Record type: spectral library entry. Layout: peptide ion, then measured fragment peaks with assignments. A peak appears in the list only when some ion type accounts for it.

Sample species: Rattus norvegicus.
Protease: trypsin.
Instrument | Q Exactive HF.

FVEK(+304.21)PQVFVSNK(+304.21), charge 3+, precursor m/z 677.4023
-----
120.081 (52) imm. F
198.124 (10) int. PQ-CO
219.149 (48) a2
226.119 (64) int. PQ
247.144 (25) b2
305.215 (45) whole tag
325.187 (35) int. PQV
451.320 (38) y1
472.256 (15) int. PQVF
530.363 (7) int. K(+304.21)P
544.342 (6) int. EK(+304.21)-H2O
562.352 (54) int. EK(+304.21)
565.363 (26) y2
635.367 (6) y3-NH3
652.396 (100) y3
658.421 (7) int. K(+304.21)PQ
661.421 (18) int. VEK(+304.21)
751.464 (49) y4
757.490 (5) int. K(+304.21)PQV
780.494 (17) a4
787.464 (10) int. EK(+304.21)PQ
808.490 (67) b4
898.532 (56) y5
997.601 (17) y6
1033.601 (12) b6
1132.668 (11) b7
1222.713 (15) y8
-----
Estimated confidence: 99%

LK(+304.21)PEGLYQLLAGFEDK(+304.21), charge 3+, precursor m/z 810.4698
-----
120.081 (12) imm. F
136.076 (26) imm. Y
227.103 (13) int. PE
284.124 (25) int. PEG
292.129 (17) int. YQ
305.215 (32) whole tag
397.208 (24) int. PEGL
451.320 (46) y1
529.365 (10) b2-NH3
546.394 (62) b2
560.272 (13) int. PEGLY
566.347 (37) y2
688.331 (25) int. PEGLYQ
695.390 (41) y3
829.511 (20) b5
842.458 (29) y4
899.480 (100) y5
914.600 (9) a6
942.595 (30) b6
970.517 (69) y6
1083.602 (28) y7
1105.659 (26) b7
1196.686 (9) y8
1233.717 (60) b8
1346.802 (47) b9
-----
Estimated confidence: 99%

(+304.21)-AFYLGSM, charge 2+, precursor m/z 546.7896
-----
117.066 (4) int. GS-CO
120.081 (8) imm. F
136.076 (36) imm. Y
145.061 (6) int. GS
150.058 (49) y1
171.113 (3) int. LG
219.080 (5) y2-H2O
237.090 (18) y2
258.145 (2) int. LGS
276.101 (15) y3-H2O
294.112 (2) y3
305.214 (6) whole tag
348.257 (6) a1
376.252 (31) b1
495.325 (9) a2
523.320 (75) b2
658.389 (29) a3
686.383 (100) b3
771.472 (5) a4
799.467 (14) b4
856.489 (12) b5
925.509 (2) b6-H2O
943.522 (2) b6
-----
Estimated confidence: 99%

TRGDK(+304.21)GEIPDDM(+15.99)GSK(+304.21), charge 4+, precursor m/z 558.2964
-----
213.087 (4) int. PD
305.215 (11) whole tag
328.114 (18) int. PDD
430.204 (5) b4
451.320 (46) y1
475.150 (6) int. PDDM(+15.99)
538.352 (19) y2
577.363 (6) y3-H2O
595.374 (38) y3
678.411 (4) y4-CH4SO
919.529 (4) b6
1005.516 (5) y7-CH4SO
1020.576 (12) a7
1048.571 (100) b7
1133.660 (26) a8
1161.655 (64) b8
1373.734 (24) b10
1470.751 (7) b11-H2O
1488.761 (67) b11
-----
Estimated confidence: 98%